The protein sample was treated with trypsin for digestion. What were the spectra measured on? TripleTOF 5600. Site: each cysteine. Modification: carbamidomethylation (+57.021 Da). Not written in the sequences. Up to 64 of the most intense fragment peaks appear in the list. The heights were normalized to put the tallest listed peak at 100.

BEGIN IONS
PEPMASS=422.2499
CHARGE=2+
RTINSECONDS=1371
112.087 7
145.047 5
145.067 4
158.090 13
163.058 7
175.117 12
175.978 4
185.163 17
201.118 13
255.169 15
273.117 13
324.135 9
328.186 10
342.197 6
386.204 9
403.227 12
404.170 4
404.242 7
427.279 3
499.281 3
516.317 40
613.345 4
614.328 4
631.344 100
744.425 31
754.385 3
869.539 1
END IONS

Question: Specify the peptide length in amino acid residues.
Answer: A total of 7 residues.

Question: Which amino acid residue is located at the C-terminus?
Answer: Arginine [R].

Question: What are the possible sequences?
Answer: VLDLIDR, 99%

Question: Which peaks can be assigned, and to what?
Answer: 175.117 y1 | 403.227 y3 | 516.317 y4 | 631.344 y5 | 744.425 y6 | 328.186 b3 | 158.090 y1-NH3 | 273.117 y2-NH3 | 386.204 y3-NH3 | 499.281 y4-NH3 | 185.163 a2 | 112.087 imm. R-NH3